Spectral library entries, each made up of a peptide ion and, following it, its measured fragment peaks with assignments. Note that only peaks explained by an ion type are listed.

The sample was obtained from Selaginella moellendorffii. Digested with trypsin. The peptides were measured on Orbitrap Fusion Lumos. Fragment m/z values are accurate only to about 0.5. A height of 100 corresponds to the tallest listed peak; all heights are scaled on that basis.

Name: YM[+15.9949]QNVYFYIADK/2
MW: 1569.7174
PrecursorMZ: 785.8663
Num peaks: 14
446.33 16 y4
609.55 24 y5
634.45 16 b5-H2O
652.52 38 b5
704.80 35 y11²⁺
756.45 46 y6
776.73 92 prec-H2O²⁺
919.71 82 y7
944.68 16 b7-H2O
1018.90 19 y8
1132.76 24 y9
1260.85 100 y10
1261.97 58 y10 isotope
1309.78 20 b10
Posterior probability: 99%

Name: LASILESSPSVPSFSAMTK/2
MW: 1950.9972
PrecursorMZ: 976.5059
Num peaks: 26
537.51 3 y5
609.56 3 b6-H2O
627.54 3 b6
696.61 4 b7-H2O
714.71 3 b7
783.70 16 b8-H2O
801.71 12 b8
802.75 3 b8 isotope
868.69 90 y8
869.65 25 y8 isotope
1054.78 5 y10
1066.86 25 b11-H2O
1067.87 9 b11-H2O isotope
1084.87 19 b11
1085.85 7 b11 isotope
1133.89 3 y11-H2O
1151.86 100 y11
1152.84 34 y11 isotope
1238.88 26 y12
1239.86 8 y12 isotope
1325.91 24 y13
1326.91 10 y13 isotope
1454.99 14 y14
1456.00 5 y14 isotope
1568.11 6 y15
1569.09 3 y15 isotope
Posterior probability: 99%